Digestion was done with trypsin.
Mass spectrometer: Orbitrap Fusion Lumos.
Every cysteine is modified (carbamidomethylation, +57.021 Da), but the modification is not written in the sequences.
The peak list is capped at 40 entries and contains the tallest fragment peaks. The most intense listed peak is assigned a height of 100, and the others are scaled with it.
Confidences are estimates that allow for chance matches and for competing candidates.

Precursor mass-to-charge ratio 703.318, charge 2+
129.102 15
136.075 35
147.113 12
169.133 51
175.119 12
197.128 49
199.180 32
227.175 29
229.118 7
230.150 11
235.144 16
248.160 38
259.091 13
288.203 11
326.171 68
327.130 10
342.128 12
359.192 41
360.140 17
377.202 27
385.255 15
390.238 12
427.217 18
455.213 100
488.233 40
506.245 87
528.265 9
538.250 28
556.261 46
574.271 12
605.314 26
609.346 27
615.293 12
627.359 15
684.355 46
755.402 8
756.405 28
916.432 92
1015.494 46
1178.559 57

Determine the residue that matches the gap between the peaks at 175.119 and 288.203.
They sit 113.084 apart, and that matches leucine or isoleucine (L/I) (residue mass 113.084).

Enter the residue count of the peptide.
Length: 11 residues.

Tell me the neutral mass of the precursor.
The m/z less the proton mass (1.00728), all multiplied by 2, is 1404.621 Da.

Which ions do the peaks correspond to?
136.075: Y immonium
175.119: y1
288.203: y2
327.130: b3
609.346: y5
756.405: y6

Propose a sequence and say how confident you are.
(pyro)-QNTYCFPHSLR
Posterior probability: 99%
Close rivals: none found

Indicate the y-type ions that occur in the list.
y1, y2, y5 and y6.

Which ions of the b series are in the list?
b3.